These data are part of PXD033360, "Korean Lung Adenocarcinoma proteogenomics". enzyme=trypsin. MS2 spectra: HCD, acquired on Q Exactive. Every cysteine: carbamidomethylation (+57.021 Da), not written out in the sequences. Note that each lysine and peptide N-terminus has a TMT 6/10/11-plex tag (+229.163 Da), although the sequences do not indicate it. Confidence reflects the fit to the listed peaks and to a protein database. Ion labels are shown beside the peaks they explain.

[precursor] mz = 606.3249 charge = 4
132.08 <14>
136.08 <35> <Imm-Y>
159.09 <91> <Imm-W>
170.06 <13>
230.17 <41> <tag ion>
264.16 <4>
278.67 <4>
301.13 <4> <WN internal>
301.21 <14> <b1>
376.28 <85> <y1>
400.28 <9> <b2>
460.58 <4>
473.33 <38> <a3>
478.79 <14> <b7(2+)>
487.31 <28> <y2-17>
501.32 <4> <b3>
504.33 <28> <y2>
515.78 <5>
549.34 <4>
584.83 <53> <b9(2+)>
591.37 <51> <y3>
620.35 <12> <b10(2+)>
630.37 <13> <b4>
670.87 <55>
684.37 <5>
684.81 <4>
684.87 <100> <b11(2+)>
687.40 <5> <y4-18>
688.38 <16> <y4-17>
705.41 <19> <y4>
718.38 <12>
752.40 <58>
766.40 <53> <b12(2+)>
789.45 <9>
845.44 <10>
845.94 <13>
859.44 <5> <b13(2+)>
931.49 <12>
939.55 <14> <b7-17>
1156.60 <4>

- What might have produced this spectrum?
  AVTELGRPDAEYWNSQK
Posterior probability: 0.99